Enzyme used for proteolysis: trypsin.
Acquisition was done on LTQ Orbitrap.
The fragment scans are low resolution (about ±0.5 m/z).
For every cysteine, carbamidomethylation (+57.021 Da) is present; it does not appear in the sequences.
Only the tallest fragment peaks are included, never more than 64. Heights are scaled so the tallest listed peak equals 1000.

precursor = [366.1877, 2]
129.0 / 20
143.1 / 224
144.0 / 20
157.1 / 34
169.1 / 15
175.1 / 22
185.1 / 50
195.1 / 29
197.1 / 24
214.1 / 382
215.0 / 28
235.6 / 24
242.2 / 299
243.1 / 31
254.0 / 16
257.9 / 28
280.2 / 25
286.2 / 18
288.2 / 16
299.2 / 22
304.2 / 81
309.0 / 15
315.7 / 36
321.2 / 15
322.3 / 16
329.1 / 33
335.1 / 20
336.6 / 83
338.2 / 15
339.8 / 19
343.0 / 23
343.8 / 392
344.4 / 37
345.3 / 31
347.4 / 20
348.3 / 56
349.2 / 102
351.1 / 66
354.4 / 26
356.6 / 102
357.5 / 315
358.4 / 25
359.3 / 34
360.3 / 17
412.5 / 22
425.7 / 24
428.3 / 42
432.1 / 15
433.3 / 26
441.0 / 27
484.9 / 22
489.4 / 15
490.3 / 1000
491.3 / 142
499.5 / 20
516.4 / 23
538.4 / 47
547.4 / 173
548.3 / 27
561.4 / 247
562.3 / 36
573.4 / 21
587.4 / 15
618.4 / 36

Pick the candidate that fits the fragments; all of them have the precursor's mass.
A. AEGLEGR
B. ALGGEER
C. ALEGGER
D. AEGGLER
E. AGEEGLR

B, which is ALGGEER. Matches among the b and y ions: 2 for A, 9 for B, 5 for C, 4 for D and 5 for E.

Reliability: 0.95
Fragment matches:
ion	m/z
y1	175.1
y2	304.2
y3	433.3
y4	490.3
y5	547.4
b2	185.1
b3	242.2
b4	299.2
b5	428.3
a3	214.1
precursor-H2O^2+	357.5
y4 isotope	491.3
y5 isotope	548.3